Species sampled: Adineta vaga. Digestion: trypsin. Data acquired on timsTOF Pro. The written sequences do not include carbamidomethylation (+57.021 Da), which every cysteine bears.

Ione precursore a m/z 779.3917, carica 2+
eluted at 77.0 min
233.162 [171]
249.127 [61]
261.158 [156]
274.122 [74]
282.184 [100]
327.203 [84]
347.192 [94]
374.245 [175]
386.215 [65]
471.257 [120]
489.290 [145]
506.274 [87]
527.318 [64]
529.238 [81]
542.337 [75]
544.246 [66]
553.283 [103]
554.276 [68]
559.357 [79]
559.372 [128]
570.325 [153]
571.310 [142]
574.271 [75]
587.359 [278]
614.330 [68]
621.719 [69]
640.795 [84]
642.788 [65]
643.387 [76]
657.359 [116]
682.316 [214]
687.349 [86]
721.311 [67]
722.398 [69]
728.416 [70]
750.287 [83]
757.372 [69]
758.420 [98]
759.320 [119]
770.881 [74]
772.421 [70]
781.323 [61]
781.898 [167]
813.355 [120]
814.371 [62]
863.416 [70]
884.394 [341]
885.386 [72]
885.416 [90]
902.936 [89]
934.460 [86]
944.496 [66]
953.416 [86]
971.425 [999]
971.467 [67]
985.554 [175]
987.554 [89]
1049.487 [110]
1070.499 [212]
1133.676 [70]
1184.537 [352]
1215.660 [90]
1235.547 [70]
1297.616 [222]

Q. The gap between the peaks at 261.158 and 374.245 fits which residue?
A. Taking the difference yields 113.087, in agreement with leucine or isoleucine (L/I), residue mass 113.084.

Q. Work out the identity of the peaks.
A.
y9	971.425
y11	1184.537
y8	884.394
b5	587.359
y12	1297.616
y6	682.316
y10	1070.499
b3	374.245
a2	233.162
b2	261.158
b5-NH3	570.325
b4-NH3	471.257
y7	813.355
b6-NH3	657.359
y9-H2O	953.416
y12-NH3++	640.795
int INV	327.203
a5	559.357
precursor-NH3++	770.881

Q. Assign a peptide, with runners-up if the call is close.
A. FIINVSAMEGSFSR
Confidence: high, 99%
Competing matches: none in contention

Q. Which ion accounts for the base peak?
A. m/z 971.425: y9, the last 9 residues (SAMEGSFSR), charge 1+.

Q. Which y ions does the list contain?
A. y6, y7, y8, y9, y10, y11 and y12.

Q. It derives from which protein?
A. Uncharacterized protein (EDS130_LOCUS2947, A0A813Q9A5, Adineta ricciae), residues 394 to 407 (shared; other genes: 19).

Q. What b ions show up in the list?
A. b2, b3 and b5.